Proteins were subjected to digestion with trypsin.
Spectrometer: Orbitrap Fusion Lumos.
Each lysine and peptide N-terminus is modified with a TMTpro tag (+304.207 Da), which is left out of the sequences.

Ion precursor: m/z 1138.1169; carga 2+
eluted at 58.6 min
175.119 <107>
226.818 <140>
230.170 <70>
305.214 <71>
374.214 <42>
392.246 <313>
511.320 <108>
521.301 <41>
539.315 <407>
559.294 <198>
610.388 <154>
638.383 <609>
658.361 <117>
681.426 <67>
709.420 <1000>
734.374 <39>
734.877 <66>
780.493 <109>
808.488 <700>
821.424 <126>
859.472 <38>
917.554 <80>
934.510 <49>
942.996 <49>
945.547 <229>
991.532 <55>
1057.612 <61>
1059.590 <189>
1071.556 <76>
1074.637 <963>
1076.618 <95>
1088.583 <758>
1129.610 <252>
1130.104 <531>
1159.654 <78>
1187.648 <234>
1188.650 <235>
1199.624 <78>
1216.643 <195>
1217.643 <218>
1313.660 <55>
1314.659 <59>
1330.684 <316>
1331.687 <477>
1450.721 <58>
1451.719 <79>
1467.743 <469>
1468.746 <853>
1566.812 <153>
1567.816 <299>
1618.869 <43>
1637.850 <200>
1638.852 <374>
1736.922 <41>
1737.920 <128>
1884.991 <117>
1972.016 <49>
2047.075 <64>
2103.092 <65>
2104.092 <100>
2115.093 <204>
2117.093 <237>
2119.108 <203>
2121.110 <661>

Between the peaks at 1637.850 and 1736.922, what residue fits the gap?
The gap is 99.072, which matches valine (V), residue mass 99.068.

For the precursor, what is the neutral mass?
2274.219 Da. Working: subtract the proton mass 1.00728 from the m/z, then multiply by 2.

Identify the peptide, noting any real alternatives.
{"SFVAVHNQPGLYVGQQAR": "high"}

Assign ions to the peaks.
175.12 = y1 | 305.21 = intact tag | 374.21 = y3 | 392.25 = b1 | 511.32 = a2 | 521.30 = b2-H2O | 539.32 = b2 | 559.29 = y5 | 610.39 = a3 | 638.38 = b3 | 658.36 = y6 | 681.43 = a4 | 709.42 = b4 | 734.37 = y13 2+ | 734.88 = y13 2+ isotope | 780.49 = a5 | 808.49 = b5 | 821.42 = y7 | 917.55 = a6 | 934.51 = y8 | 943.00 = b15-NH3 2+ | 945.55 = b6 | 991.53 = y9 | 1059.59 = b7 | 1071.56 = y10-NH3 | 1088.58 = y10 | 1129.61 = p-NH3 2+ | 1130.10 = p-NH3 2+ isotope | 1159.65 = a8 | 1187.65 = b8 | 1188.65 = b8 isotope | 1199.62 = y11-NH3 | 1216.64 = y11 | 1217.64 = y11 isotope | 1313.66 = y12-NH3 | 1314.66 = y12-NH3 isotope | 1330.68 = y12 | 1331.69 = y12 isotope | 1450.72 = y13-NH3 | 1451.72 = y13-NH3 isotope | 1467.74 = y13 | 1566.81 = y14 | 1637.85 = y15 | 1638.85 = y15 isotope | 1736.92 = y16 | 1884.99 = b15-NH3